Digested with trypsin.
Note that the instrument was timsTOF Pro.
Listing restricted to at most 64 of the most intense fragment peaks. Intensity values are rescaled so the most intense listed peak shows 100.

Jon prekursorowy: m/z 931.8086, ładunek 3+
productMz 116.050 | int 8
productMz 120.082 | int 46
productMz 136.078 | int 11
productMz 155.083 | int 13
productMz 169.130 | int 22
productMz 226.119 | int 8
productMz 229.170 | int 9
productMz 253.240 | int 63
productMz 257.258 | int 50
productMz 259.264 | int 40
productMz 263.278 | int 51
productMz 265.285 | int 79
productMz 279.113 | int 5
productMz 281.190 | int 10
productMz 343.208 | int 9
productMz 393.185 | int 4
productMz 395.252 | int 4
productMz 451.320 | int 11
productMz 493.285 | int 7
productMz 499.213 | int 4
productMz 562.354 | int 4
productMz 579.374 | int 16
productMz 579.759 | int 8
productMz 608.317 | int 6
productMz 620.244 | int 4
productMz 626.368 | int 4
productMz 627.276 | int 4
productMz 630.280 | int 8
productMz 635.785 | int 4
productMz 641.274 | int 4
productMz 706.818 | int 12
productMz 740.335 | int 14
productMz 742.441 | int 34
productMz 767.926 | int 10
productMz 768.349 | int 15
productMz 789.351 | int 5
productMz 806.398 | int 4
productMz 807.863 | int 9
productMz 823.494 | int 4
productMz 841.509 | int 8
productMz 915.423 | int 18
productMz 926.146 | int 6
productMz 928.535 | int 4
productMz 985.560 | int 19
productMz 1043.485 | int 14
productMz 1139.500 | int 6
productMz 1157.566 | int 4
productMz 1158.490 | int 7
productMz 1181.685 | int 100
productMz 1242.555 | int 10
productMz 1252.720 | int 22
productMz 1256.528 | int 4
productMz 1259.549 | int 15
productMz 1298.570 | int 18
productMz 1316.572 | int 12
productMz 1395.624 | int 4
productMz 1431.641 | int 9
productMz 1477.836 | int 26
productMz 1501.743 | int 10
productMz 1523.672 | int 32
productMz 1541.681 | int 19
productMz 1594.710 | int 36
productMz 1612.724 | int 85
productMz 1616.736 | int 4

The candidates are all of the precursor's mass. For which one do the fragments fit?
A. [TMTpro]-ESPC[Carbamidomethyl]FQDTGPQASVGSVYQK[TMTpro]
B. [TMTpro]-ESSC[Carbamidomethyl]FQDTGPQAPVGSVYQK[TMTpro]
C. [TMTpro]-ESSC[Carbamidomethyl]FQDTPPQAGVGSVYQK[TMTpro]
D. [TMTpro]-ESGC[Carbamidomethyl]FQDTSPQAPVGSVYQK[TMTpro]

Option B. Ion types: b and y; matched: 7 for A, 20 for B, 14 for C and 13 for D.

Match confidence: very strong
Interpreted peaks:
* 120.082 = Imm-F
* 136.078 = Imm-Y
* 155.083 = GP internal
* 226.119 = PQ internal
* 451.320 = y1
* 493.285 = y6++
* 562.354 = y2-NH3
* 579.374 = y2
* 608.317 = b3
* 742.441 = y3
* 767.926 = y12++
* 768.349 = b4
* 823.494 = y4-H2O
* 841.509 = y4
* 915.423 = b5
* 928.535 = y5
* 985.560 = y6
* 1043.485 = b6
* 1158.490 = b7
* 1181.685 = y8
* 1252.720 = y9
* 1259.549 = b8
* 1298.570 = b9-H2O
* 1316.572 = b9
* 1395.624 = b10-H2O
* 1477.836 = y11
* 1523.672 = b11-H2O
* 1541.681 = b11
* 1594.710 = b12-H2O
* 1612.724 = b12